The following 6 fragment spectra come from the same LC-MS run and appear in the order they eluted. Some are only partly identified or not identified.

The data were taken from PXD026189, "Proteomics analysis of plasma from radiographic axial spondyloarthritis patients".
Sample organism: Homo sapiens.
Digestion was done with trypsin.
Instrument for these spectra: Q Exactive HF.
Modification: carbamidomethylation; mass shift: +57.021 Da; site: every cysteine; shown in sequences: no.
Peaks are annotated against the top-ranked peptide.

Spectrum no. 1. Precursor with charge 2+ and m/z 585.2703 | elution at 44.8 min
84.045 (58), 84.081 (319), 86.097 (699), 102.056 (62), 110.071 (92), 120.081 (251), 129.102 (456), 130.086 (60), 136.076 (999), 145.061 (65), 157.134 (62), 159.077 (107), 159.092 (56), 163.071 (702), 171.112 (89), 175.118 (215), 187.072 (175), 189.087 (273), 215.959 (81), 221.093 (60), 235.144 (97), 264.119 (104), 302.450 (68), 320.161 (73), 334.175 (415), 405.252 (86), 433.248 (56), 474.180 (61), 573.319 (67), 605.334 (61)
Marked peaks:
y2 +SG 163.071
y3 +T 264.119
b2 +LG 171.112
b3 +Y 334.175
b4 +V 433.248
b6 +TA 605.334
y2-H2O 145.061
a4 405.252
internal AD-CO 159.077
internal AD 187.072
internal TS 189.087
internal GY 221.093
internal GYV 320.161
Imm-E-H2O 84.045
Imm-L/I 86.097
Imm-E 102.056
Imm-Y 136.076
Putative IDs:
  LGYVTADGETSG (very high, 99%)
Modified residues: none

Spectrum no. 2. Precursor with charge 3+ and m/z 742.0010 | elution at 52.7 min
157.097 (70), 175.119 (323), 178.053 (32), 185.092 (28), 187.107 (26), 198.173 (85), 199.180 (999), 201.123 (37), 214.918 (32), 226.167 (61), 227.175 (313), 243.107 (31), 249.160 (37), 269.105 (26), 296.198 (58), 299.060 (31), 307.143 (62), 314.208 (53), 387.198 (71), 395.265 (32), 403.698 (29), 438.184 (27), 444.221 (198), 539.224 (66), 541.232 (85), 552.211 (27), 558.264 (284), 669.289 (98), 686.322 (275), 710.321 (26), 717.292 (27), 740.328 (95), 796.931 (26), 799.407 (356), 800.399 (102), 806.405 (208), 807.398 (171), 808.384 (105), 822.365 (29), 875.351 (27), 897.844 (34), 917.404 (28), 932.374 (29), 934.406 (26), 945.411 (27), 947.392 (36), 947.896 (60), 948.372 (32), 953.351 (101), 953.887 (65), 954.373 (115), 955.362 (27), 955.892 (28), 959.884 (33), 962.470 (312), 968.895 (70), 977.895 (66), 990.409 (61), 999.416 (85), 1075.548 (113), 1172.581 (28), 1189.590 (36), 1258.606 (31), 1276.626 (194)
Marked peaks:
y1 +R 175.119
y3 +PD 387.198
y4 +G 444.221
y5 +N 558.264
y6 +Q 686.322
y7 +L 799.407
y8 +Y 962.470
y9 +I 1075.548
y10 +N 1189.590
y11 +S 1276.626
y16++ 955.892
y17++ +S 999.416
b2 +LI 227.175
b3 +S 314.208
b8 948.372
y5-NH3 541.232
y6-NH3 669.289
y10-NH3 1172.581
y11-H2O 1258.606
y15-NH3++ 897.844
y16-NH3++ 947.392
y17-H2O++ 990.409
b3-H2O 296.198
b4-H2O 395.265
a2 199.180
internal SV 187.107
internal IS 201.123
internal QN 243.107
y16-NH3++ M+1 947.896
Putative IDs:
  LISVDTEHSNIYLQNGPDR + an iron(III) ion in place of three protons (+52.911 Da) (site open) (high, 90%)

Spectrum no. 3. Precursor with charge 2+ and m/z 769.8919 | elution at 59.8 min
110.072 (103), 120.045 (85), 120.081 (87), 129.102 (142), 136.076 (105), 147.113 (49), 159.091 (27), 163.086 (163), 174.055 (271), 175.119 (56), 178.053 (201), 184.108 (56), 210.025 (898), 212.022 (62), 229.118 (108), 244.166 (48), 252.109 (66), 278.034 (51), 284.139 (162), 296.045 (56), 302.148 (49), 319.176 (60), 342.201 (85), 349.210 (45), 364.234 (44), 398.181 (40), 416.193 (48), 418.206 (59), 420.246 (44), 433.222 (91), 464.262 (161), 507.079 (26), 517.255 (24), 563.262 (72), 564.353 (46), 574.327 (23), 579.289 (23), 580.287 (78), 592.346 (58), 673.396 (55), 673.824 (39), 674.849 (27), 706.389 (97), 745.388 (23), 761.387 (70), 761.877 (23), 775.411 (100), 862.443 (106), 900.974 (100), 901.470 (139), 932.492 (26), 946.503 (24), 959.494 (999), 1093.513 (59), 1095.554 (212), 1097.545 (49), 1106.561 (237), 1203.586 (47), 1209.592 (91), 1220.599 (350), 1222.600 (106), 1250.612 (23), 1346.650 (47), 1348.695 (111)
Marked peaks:
y1 +R 175.119
y4 +AAF 464.262
y5 +D 579.289
y7 +PV 775.411
y8 +S 862.443
y9 +P 959.494
y10 +F 1106.561
y11 +N 1220.599
y12 +K 1348.695
y12++ 674.849
b2 +W[Trp->Kynurenin]K 319.176
b3 +N 433.222
b4 +F 580.287
y11-NH3 1203.586
b2-NH3 302.148
b3-NH3 416.193
b4-NH3 563.262
b12-H2O 1346.650
b12-H2O++ 673.824
a1 163.086
parent-NH3++ 761.387
Imm-F 120.081
Imm-W 159.091
Putative IDs:
  W[Trp->Kynurenin]KNFPSPVDAAFR (high, 90%)
Modified residues: oxidation to kynurenine on W1

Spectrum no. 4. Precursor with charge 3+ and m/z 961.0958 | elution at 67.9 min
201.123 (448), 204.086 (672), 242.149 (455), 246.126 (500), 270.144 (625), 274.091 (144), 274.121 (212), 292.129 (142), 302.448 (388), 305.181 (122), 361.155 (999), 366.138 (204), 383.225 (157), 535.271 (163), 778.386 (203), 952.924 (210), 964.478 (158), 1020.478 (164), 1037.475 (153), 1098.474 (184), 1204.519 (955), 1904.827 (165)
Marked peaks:
y3 +TGK 305.181
y5 +TE 535.271
y10 1037.475
y18 1904.827
y18++ 952.924
y21++ +GSF 1098.474
y23++ +PD 1204.519
b2 +TV 201.123
b3 +C 361.155
internal CL-CO 246.126
internal CL 274.121
internal GSF 292.129
Putative IDs:
  TVCLPDGSFPSGSECHISGW[Oxidation]GVTETGK (very low, 35%)

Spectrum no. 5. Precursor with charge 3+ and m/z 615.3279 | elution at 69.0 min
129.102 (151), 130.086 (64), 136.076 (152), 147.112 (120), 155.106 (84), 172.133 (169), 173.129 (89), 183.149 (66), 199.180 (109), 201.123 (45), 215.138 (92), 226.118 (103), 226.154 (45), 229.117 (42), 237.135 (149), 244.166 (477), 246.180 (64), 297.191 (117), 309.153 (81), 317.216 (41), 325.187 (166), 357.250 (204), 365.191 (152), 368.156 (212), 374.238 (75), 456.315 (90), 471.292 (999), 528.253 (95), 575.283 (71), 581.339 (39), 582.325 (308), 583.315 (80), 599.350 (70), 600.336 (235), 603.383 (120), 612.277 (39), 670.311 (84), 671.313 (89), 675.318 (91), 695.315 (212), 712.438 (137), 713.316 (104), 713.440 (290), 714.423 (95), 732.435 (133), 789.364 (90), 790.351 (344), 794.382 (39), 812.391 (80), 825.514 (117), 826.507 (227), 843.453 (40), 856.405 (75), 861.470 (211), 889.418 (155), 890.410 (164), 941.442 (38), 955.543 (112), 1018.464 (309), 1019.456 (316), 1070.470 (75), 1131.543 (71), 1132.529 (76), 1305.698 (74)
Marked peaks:
y1 +K 147.112
y2 +V 246.180
y3 +A 317.216
y4 +G 374.238
y5 +P 471.292
y6 +Q 599.350
y7 +I 712.438
y8 +L 825.514
b2 +VH 237.135
b3 +Q 365.191
b4 +Y 528.253
b5 +F 675.318
b6 +N[Deamidated] 790.351
b7 +V 889.418
b8 +E 1018.464
b9 +L 1131.543
y1-H2O 129.102
y1-NH3 130.086
y6-NH3 582.325
internal PGA 226.118
internal PGAV 325.187
Imm-Y 136.076
y7 M+1 713.440
Putative IDs:
  VHQYFN[Deamidated]VELIQPGAVK isolated at M+1 (high, 90%)
Modified residues: deamidation on N6

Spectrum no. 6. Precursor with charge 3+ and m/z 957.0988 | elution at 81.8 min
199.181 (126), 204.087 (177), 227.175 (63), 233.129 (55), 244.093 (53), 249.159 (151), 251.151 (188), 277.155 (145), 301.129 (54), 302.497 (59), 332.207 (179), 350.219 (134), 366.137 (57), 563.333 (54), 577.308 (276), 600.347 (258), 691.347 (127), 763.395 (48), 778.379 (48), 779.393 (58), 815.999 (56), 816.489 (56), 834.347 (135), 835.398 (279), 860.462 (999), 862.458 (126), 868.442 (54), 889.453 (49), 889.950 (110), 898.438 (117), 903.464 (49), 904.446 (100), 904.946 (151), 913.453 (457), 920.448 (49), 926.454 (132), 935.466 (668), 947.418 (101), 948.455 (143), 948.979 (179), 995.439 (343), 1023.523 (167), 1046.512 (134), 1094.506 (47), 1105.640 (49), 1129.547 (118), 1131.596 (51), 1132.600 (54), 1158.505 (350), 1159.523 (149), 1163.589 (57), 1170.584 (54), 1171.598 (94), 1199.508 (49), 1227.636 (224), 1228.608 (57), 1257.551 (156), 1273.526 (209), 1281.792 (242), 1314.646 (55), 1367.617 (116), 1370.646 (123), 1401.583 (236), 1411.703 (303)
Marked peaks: nothing assigned
Putative IDs: no confident match